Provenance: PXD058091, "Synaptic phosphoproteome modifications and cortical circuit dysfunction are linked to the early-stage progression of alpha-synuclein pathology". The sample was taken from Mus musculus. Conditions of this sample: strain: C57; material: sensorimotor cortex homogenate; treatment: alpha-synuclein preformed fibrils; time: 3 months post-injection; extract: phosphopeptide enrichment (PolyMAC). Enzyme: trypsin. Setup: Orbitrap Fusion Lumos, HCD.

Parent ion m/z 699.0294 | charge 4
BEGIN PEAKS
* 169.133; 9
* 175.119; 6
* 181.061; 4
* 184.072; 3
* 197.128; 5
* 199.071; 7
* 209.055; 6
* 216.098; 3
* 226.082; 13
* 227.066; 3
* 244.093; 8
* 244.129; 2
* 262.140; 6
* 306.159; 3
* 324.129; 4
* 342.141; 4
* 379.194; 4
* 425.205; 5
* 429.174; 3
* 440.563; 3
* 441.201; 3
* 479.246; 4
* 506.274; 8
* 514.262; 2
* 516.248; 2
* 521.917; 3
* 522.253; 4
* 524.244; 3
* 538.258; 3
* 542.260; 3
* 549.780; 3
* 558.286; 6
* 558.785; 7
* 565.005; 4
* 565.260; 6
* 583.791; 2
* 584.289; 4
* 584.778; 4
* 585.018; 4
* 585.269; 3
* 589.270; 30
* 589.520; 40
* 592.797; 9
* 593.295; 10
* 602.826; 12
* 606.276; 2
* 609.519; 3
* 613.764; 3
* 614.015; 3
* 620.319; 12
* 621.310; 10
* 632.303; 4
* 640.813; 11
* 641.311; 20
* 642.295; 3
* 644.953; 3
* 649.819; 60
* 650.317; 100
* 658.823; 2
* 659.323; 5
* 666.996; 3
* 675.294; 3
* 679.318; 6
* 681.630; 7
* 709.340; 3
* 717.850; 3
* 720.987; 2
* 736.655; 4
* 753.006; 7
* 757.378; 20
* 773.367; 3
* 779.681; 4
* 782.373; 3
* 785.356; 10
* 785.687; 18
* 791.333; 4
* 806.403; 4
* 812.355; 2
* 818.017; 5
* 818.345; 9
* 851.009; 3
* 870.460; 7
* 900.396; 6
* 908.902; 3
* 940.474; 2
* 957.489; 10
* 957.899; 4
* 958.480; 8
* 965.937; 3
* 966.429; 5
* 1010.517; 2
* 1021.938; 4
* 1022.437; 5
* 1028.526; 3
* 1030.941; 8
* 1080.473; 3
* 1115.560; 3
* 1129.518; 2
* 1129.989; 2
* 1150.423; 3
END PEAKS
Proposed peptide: ENPPVEDS(+79.97)S(+79.97)DEDDKRNPGNLYDK
Confidence in the match: 0.90
Modified residues: phosphorylation on S8 and phosphorylation on S9; Molecular formula: C108H167N31O52P2; Calculated mass: 2792.0852 Da; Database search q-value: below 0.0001; From protein: Dolichyl-diphosphooligosaccharide--protein glycosyltransferase subunit STT3B (Stt3b, Q3TDQ1); Species: Mus musculus; Order not fixed by the main ion series: E1-N2, P3-D10, K14-N16, G18-L20, D22-K23
Marked peaks: a2 (216.098); b2-H2O (226.082); b2-NH3 (227.066); b2 (244.093); y2-H2O (244.129); y2 (262.140); y3 (425.205); y11^3 (440.563); y13^3 (521.917); y13^3 M+1 (522.253); y10^2 (602.826); y6 (709.340); y12^2 (717.850); y13-H2O^2 (773.367); y13^2 (782.373); y7 (806.403); y16-H3PO4^2 (957.899)